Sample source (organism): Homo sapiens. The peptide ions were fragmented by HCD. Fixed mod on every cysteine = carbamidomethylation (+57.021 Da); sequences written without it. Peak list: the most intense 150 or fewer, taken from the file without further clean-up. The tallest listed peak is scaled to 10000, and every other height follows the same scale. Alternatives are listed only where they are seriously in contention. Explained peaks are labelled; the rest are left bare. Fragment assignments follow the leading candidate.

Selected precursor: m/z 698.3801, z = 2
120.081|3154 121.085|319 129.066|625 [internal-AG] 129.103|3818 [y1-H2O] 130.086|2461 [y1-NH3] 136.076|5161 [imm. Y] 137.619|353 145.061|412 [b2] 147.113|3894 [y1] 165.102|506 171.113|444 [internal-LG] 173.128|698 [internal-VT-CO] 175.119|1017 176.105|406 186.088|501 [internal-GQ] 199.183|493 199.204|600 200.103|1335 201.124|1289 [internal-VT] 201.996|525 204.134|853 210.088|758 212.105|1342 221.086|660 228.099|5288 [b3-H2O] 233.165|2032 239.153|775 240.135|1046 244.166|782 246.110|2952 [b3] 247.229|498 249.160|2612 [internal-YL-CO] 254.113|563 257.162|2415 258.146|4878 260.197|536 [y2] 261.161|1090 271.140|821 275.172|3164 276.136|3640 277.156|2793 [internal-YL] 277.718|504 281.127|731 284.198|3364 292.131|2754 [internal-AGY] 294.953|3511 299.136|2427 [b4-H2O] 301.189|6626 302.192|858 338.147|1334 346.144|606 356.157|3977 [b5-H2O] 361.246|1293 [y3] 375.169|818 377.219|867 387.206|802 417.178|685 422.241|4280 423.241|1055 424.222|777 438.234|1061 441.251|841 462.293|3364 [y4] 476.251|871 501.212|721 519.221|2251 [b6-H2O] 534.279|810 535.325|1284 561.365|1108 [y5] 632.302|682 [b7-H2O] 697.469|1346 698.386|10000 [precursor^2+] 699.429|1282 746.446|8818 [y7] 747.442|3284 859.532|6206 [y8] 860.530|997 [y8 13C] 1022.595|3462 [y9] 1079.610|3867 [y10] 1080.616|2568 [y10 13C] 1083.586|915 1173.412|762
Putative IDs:
1) SGTAGYLGQVTTIK - 99%
PTMs: none
Molecular formula: C61H102N16O21
Theoretical neutral mass: 1394.7405 Da
Precursor mass error: +3.7 ppm
Source protein: SUMO-activating enzyme subunit 2 (UBA2, Q9UBT2)
Residues: 139-152
Organism: Homo sapiens
Order not fixed by the main ion series: S1-G2, G8-Q9